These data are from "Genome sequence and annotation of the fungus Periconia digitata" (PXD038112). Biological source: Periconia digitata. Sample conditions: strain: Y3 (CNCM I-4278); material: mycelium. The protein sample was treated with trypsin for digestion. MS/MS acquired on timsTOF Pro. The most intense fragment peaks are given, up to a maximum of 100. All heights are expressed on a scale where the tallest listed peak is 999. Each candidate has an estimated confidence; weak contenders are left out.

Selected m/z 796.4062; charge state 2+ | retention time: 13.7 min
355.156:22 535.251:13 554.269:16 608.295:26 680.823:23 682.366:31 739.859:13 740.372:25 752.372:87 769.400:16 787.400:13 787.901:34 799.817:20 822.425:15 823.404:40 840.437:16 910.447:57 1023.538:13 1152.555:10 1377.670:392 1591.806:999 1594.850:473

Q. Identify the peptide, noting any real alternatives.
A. LTPEQLSAPTHQNR (99%)

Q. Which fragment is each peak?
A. precursor 1591.806; y12 1377.670; y6 752.372; y8 910.447; y7 823.404; precursor-NH3^2 787.901; b6 682.366; y12-NH3^2 680.823; internal-PEQ 355.156; b7 769.400; b8 840.437; y4 554.269; b8-H2O 822.425; y9 1023.538; y13^2 739.859; precursor-H2O^2 787.400

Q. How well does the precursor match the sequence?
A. Using the theoretical m/z of 796.4130, one obtains an error of -8.5 ppm.

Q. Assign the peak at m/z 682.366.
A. The ion b6 accounts for m/z 682.366: the first 6 residues (LTPEQL), charge 1+.